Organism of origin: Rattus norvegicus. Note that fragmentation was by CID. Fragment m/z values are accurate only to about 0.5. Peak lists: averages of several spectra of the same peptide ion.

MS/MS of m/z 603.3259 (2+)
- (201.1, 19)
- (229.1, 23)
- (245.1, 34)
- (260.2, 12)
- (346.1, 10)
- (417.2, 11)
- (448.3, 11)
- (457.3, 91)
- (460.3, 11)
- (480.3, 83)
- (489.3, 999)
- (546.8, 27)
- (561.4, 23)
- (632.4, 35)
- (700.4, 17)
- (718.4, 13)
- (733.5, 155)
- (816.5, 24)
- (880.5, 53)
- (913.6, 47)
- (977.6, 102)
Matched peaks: y9 2+ (489.3), y7 (733.5), y9 (977.6), y9-H2O 2+ (480.3), y8 (880.5), y6 (632.4), y10 2+ (546.8), b2 (229.1), y5 (561.4), a2 (201.1), y2 (260.2), y4 (460.3)
Likeliest peptide: LDPM(+15.99)TATSLLK
ID confidence: 99%
Modifications: oxidation on M4
Chemical formula: C52H92N12O18S
Theoretical neutral mass: 1204.6373 Da
Species: Rattus norvegicus